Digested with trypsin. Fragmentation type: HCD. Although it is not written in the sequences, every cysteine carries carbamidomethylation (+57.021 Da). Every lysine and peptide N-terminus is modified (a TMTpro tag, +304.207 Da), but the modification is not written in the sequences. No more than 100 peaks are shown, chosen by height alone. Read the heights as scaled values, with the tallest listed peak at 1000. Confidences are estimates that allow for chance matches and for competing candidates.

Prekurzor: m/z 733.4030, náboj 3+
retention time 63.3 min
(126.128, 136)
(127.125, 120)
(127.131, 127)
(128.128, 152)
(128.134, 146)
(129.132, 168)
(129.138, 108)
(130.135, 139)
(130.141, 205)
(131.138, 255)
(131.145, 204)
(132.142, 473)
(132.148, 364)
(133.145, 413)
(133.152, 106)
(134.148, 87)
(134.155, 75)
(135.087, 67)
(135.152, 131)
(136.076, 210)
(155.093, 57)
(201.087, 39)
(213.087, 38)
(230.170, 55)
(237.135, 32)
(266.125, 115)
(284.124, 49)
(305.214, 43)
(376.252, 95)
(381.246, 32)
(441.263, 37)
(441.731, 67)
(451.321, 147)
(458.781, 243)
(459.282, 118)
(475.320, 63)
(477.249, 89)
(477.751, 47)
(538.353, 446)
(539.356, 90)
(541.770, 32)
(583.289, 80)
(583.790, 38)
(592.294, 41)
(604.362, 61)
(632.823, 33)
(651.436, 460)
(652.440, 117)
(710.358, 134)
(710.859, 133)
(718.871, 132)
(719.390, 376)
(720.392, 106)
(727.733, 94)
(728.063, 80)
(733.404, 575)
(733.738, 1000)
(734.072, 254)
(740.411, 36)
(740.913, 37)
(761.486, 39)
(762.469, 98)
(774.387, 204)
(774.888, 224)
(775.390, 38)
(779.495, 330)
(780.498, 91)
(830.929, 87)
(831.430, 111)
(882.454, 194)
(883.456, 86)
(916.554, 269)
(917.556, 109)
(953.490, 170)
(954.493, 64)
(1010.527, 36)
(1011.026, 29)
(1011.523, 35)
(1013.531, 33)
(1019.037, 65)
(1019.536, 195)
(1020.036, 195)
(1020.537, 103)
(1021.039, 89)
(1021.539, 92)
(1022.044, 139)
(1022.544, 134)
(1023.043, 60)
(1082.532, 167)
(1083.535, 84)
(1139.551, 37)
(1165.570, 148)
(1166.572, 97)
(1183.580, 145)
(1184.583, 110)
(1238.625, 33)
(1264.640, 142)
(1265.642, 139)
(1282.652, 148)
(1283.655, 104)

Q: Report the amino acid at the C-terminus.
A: The residue is lysine (K).

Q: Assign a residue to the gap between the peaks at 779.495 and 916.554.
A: A difference of 137.059 is observed; it matches histidine (H), residue mass 137.059.

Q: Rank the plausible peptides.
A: AVEDYAETVHQLSK (0.99)

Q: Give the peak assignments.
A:
mz,ion
126.128,reporter ion
127.125,reporter ion
127.131,reporter ion
128.128,reporter ion
128.134,reporter ion
129.132,reporter ion
129.138,reporter ion
130.135,reporter ion
130.141,reporter ion
131.138,reporter ion
131.145,reporter ion
132.142,reporter ion
132.148,reporter ion
133.145,reporter ion
133.152,reporter ion
134.148,reporter ion
134.155,reporter ion
135.152,reporter ion
136.076,imm Y
201.087,int AE
237.135,int VH
266.125,int HQ
305.214,whole tag
376.252,b1
381.246,y4-H2O^2
451.321,y1
458.781,y5^2
459.282,y5^2+i
475.320,b2
538.353,y2
539.356,y2+i
604.362,b3
651.436,y3
652.440,y3+i
710.358,b10^2
710.859,b10^2+i
719.390,b4
720.392,b4+i
727.733,precursor-NH3^3
728.063,precursor-NH3^3+i
733.404,precursor^3
733.738,precursor^3+i
734.072,precursor^3+2i
740.411,y10^2
740.913,y10^2+i
761.486,y4-H2O
762.469,y4-NH3
774.387,b11^2
774.888,b11^2+i
775.390,b11^2+2i
779.495,y4
780.498,y4+i
830.929,b12^2
831.430,b12^2+i
882.454,b5
883.456,b5+i
916.554,y5
917.556,y5+i
953.490,b6
954.493,b6+i
1082.532,b7
1083.535,b7+i
1165.570,b8-H2O
1166.572,b8-H2O+i
1183.580,b8
1184.583,b8+i
1264.640,b9-H2O
1265.642,b9-H2O+i
1282.652,b9
1283.655,b9+i

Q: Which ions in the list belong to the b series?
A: b1, b2, b3, b4, b5, b6, b7, b8, b9, b10, b11 and b12.

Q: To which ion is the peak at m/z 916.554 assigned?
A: The signal at m/z 916.554 is annotated y5: the last 5 residues (HQLSK), charge 1+.